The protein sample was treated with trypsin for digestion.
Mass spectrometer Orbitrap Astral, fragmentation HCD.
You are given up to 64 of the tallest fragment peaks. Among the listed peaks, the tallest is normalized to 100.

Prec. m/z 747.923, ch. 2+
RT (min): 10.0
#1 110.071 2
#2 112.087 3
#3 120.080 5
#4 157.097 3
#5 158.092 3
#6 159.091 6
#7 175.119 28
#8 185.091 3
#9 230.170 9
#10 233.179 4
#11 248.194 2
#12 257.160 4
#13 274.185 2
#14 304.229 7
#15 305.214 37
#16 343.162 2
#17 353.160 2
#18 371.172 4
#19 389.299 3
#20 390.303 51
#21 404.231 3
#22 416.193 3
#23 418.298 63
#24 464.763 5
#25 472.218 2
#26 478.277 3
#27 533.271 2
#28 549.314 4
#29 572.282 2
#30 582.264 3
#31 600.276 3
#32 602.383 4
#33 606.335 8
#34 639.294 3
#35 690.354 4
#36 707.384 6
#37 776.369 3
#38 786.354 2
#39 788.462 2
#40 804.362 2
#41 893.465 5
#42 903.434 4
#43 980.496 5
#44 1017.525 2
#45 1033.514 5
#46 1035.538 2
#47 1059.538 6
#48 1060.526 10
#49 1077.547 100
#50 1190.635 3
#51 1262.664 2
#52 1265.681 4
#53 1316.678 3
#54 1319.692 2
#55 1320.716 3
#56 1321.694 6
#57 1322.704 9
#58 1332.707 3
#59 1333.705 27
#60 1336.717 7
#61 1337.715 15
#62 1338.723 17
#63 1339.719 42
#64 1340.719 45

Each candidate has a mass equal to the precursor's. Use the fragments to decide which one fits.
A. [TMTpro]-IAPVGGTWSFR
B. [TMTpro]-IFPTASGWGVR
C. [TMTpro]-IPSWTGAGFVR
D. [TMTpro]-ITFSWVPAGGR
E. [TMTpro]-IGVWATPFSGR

Option C. The b and y ion matches total 4 for A, 5 for B, 13 for C, 4 for D and 4 for E.

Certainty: 0.99
Fragment assignments: 1077.55 (y10), 418.30 (b1), 390.30 (a1), 305.21 (whole tag), 175.12 (y1), 1060.53 (y10-NH3), 606.34 (y6), 707.38 (y7), 1059.54 (y10-H2O), 159.09 (imm W), 893.47 (y8), 980.50 (y9), 120.08 (imm F), 602.38 (b3), 257.16 (y2-NH3), 690.35 (y7-NH3), 549.31 (y5), 371.17 (PSW internal), 478.28 (y4), 404.23 (y3-NH3), 1320.72 (b10), 600.28 (PSWTGA internal), 112.09 (imm R-NH3), 158.09 (y1-NH3), 416.19 (WTGA internal), 157.10 (PS-CO internal), 185.09 (PS internal), 472.22 (PSWT internal), 353.16 (PSW-H2O internal), 274.19 (y2), 788.46 (b4)